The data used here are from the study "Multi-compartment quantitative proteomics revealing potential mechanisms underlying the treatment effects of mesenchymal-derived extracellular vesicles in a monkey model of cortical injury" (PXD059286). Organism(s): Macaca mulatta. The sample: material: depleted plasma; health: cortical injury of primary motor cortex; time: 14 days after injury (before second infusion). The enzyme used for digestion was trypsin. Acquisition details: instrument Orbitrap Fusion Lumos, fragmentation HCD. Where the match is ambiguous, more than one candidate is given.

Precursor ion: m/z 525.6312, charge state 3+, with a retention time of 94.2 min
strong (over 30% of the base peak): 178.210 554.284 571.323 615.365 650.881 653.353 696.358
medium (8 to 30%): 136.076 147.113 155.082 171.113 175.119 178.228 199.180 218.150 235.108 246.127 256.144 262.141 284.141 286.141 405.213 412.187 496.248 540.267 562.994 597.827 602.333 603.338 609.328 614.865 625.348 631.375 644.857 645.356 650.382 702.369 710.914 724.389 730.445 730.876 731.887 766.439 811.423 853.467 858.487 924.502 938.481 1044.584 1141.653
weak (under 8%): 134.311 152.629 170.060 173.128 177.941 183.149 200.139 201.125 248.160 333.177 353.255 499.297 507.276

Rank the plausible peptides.
GPLLKQELSSFIDK, secure

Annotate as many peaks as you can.
m/z 147.113: y1 +K
m/z 262.141: y2 +D
m/z 609.328: y5 +SFI
m/z 696.358: y6 +S
m/z 938.481: y8 +EL
m/z 597.827: y10(2+) +KQ
m/z 710.914: y12(2+) +LL
m/z 155.082: b2 +GP
m/z 766.439: b7
m/z 645.356: y11-H2O(2+)
Likely co-fragmented peptide: LGDFPWQVGIKDAK/3 at m/z 525.28, with b2 171.113, y2 218.150, b3 286.141, y3 333.177, y6 631.375, y7 730.445, y9 1044.584